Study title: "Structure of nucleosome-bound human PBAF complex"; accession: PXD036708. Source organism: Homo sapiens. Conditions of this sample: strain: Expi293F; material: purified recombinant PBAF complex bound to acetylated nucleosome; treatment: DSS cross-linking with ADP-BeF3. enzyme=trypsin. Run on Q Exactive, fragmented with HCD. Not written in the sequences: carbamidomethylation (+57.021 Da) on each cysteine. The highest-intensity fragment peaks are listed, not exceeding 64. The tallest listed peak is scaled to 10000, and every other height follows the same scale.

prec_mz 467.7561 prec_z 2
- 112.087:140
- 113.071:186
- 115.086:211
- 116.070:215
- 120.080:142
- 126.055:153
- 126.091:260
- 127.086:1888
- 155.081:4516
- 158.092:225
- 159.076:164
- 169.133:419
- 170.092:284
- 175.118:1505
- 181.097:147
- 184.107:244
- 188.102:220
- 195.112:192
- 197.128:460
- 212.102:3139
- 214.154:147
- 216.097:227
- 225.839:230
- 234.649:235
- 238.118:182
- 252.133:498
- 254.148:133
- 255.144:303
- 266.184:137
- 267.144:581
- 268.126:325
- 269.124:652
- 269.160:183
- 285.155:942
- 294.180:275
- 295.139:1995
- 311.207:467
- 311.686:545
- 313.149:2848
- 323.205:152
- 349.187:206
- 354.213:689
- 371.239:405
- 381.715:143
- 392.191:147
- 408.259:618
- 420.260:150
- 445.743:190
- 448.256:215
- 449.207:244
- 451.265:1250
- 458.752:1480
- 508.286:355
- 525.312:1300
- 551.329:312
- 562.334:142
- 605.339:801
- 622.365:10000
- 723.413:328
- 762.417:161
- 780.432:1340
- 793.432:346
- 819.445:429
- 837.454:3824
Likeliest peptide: PGGTPGPPVR (almost certain, 99%)
Share of listed intensity explained: 85% | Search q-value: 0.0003 | Source protein: SWI/SNF-related matrix-associated actin-dependent regulator of chromatin subfamily D member 1 (SMARCD1, Q96GM5) | Protein's organism: Homo sapiens | Measured neutral mass: 933.498 Da | Cleavage: one end was not made by the enzyme | Residues whose order the peaks leave open: G6-P7, P8-V9
Peak annotations:
  112.087 Imm-R-NH3
  127.086 a(2)
  155.081 b(2)
  158.092 y(1)-NH3
  159.076 internal GT
  169.133 internal PV-CO
  175.118 y(1)
  184.107 a(3)
  195.112 internal PP
  197.128 internal PV
  212.102 b(3)
  216.097 internal GGT
  252.133 internal PGP
  285.155 a(4)
  294.180 internal PPV
  295.139 b(4)-H2O
  311.686 y(6)²⁺
  313.149 b(4)
  349.187 internal PGPP
  354.213 y(3)-NH3
  371.239 y(3)
  381.715 y(8)-H2O²⁺
  392.191 b(5)-H2O
  448.256 internal PGPPV
  451.265 y(4)-NH3
  458.752 precursor-H2O²⁺
  508.286 y(5)-NH3
  525.312 y(5)
  605.339 y(6)-NH3
  622.365 y(6)
  723.413 y(7)
  762.417 y(8)-H2O
  780.432 y(8)
  819.445 y(9)-H2O
  837.454 y(9)